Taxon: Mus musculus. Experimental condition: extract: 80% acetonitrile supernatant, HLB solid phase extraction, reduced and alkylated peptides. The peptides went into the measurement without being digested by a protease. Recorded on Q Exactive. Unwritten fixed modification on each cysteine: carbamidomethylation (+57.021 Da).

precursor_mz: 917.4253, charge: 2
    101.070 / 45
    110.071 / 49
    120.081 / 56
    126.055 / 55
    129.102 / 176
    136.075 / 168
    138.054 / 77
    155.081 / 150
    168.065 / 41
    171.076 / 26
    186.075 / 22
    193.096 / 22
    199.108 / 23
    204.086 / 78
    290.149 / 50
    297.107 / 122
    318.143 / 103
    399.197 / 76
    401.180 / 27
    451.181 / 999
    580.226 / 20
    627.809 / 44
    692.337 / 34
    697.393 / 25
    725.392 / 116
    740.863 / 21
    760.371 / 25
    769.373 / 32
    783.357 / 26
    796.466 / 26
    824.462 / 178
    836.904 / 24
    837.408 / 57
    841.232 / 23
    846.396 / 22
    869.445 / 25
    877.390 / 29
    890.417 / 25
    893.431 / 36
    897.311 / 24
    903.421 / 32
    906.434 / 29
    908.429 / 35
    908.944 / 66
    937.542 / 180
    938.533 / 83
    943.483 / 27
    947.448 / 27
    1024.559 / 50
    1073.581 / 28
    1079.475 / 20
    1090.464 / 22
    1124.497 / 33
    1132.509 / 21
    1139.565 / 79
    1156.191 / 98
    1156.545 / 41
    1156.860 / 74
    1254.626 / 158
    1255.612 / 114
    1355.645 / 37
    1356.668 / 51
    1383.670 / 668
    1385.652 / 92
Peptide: PTRSPSVVISDDEPGYD
ID confidence: almost certain
Modified residues: none | Chemical formula: C78H120N20O31 | Calculated monoisotopic mass: 1832.8428 Da | Precursor error: -3.7 ppm | Bond coverage: 9 of 16 | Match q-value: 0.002 | Organism: Mus musculus
Assigned peaks:
297.107 → y2
451.181 → y4
580.226 → y5
897.311 → y8
199.108 → b2
725.392 → b7
824.462 → b8
937.542 → b9
1024.559 → b10
1254.626 → b12
627.809 → b12++
1383.670 → b13
692.337 → b13++
740.863 → b14++
769.373 → b15++
760.371 → b15-H2O++
697.393 → a7
796.466 → a8
908.429 → precursor-H2O++
155.081 → PG internal
318.143 → PGY internal
136.075 → Imm-Y